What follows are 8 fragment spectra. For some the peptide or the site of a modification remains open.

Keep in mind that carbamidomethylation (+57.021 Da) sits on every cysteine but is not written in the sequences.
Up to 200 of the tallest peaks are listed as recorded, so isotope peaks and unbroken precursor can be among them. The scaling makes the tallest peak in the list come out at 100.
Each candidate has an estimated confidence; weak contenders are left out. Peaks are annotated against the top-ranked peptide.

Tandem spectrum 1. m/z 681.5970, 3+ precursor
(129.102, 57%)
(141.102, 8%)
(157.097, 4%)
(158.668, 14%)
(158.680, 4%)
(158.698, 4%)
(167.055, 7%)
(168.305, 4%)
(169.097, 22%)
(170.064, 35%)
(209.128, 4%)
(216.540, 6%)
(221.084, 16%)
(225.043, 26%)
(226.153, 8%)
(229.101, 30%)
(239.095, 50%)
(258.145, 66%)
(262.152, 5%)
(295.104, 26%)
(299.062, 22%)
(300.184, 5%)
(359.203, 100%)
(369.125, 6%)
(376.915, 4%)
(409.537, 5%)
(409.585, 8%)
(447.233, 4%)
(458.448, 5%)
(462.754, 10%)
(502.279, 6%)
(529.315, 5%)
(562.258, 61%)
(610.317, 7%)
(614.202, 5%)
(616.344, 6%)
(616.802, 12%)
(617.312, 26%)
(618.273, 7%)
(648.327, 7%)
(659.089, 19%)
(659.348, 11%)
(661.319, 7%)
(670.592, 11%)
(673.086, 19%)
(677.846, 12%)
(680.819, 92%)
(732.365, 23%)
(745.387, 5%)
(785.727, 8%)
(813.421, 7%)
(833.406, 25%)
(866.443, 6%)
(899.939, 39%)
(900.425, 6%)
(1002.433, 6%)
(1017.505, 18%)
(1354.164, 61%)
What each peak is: none
Interpretation: unassigned

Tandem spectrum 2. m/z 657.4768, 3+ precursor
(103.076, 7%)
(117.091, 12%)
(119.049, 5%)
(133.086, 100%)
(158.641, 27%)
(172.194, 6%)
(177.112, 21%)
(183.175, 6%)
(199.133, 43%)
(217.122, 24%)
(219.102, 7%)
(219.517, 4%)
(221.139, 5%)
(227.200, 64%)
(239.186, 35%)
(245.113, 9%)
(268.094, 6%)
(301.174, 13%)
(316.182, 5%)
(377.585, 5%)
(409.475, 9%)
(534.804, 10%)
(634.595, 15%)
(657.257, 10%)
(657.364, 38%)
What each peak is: none
Interpretation: unidentified

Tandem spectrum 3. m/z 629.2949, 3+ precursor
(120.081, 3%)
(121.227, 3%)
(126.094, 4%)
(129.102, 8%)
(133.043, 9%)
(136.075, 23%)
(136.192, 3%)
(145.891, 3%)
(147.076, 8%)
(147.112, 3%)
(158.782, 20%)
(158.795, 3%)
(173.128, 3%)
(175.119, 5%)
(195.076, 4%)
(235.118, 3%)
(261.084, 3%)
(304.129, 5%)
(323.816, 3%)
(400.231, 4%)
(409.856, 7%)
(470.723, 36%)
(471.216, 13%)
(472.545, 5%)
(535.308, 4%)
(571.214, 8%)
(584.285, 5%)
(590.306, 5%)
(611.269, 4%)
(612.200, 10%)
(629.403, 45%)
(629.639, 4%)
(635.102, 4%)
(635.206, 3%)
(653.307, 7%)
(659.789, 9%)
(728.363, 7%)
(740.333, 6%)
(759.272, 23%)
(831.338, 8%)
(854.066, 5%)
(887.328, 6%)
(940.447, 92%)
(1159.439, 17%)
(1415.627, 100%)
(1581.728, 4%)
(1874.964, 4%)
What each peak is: none
Interpretation: unknown

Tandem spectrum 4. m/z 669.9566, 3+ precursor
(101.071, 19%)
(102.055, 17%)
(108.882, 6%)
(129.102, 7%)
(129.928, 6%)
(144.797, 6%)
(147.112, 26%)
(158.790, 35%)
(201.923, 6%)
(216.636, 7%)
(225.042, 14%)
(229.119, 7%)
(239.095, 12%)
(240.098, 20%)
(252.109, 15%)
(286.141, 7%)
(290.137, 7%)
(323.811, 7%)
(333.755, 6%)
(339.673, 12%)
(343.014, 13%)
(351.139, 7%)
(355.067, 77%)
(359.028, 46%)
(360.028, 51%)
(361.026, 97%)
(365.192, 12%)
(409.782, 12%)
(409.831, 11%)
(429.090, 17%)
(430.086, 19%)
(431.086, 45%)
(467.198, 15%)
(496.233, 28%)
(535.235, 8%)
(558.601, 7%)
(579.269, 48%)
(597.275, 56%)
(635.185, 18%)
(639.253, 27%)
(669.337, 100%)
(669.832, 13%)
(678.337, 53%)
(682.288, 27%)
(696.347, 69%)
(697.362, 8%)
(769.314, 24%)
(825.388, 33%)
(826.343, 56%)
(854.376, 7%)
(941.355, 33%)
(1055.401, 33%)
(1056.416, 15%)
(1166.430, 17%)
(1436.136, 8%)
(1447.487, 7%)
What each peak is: none
Interpretation: not identified

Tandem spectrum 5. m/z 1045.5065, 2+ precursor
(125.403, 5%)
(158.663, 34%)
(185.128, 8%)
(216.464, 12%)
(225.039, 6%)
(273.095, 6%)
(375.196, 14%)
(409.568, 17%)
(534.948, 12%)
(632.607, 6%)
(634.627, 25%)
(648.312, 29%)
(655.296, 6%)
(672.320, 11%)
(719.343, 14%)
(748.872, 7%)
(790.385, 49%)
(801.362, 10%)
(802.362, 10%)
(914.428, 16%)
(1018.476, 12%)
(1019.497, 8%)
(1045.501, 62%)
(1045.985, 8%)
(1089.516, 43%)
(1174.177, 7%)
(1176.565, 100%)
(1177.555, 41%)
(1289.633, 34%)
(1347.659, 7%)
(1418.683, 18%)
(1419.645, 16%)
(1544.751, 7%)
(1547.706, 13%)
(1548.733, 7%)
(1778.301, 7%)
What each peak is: none
Interpretation: not identified

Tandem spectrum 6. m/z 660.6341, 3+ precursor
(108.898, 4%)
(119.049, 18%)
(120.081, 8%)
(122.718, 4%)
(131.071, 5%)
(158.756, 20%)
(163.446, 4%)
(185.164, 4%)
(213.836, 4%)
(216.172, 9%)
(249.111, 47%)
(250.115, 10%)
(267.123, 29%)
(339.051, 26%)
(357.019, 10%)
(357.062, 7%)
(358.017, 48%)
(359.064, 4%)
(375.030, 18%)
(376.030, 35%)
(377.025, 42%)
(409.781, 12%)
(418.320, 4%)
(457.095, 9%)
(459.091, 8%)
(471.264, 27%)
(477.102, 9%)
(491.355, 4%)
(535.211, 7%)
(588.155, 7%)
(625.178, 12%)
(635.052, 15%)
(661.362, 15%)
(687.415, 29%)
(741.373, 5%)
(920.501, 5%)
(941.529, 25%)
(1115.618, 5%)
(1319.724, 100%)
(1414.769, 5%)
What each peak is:
* 941.53 = y7
* 471.26 = y7 2+
* 120.08 = immonium F
Interpretation: NANCTSDFEEYFAKRK - 55%

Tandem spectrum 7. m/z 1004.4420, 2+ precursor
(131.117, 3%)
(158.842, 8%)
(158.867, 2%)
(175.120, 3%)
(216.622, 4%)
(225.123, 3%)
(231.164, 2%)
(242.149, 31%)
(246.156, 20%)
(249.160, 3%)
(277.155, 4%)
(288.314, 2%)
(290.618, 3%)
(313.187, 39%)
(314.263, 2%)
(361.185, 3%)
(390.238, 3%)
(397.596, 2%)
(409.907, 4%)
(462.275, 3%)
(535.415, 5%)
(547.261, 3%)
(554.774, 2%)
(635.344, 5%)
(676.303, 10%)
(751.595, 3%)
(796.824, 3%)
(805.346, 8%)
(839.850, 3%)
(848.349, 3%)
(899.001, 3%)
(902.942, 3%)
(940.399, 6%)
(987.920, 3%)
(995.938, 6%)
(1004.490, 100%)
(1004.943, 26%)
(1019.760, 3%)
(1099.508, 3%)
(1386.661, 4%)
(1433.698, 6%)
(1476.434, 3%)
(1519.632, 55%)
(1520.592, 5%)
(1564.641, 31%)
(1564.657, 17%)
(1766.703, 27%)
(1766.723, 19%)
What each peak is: none
Interpretation: unidentified

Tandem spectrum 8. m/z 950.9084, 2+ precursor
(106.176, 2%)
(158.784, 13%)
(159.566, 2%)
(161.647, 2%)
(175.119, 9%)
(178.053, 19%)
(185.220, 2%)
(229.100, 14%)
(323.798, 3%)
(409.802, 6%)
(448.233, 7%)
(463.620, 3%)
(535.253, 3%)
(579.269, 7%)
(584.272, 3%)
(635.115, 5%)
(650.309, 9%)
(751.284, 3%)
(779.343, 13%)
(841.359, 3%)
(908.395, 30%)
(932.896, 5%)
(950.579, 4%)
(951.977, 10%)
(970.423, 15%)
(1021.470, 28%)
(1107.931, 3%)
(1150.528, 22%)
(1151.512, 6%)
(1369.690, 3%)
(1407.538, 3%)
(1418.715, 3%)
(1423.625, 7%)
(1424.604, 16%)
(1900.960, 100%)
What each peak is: none
Interpretation: unknown

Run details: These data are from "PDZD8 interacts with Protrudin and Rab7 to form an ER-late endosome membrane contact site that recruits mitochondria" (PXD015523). The sample analysed here came from Homo sapiens. enzyme=trypsin. Recorded on Q Exactive Plus. The software merged each recognised isotope cluster into one peak at charge 1.